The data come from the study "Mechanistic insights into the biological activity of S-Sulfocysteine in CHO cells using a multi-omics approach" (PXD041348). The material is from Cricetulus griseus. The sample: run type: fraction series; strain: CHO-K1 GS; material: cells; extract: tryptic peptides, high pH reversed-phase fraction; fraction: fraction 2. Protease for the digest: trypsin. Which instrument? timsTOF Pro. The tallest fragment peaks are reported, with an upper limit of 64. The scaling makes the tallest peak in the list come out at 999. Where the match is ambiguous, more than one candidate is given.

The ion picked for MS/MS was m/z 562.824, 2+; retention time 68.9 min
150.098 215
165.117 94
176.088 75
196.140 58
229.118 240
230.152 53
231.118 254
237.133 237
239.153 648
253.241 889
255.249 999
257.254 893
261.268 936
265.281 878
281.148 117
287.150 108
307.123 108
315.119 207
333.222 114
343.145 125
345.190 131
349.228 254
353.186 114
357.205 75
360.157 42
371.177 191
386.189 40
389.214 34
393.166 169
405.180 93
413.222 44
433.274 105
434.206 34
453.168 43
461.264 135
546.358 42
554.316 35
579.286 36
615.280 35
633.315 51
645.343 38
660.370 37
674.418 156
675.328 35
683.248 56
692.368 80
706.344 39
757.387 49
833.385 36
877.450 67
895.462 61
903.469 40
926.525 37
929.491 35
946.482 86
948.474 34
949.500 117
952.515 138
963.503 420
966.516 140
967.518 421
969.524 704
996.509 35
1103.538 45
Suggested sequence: [+304.2071]-QLAGFER (confidence 0.90)
Mods: a TMTpro tag on the N-terminus; Stretches of unproven order: A3-G4, F5-R7
Ions assigned:
ion	m/z
b1	433.274
y3-NH3	434.206
b2	546.358
precursor-NH3^2	554.316
y5	579.286
b4	674.418
y6	692.368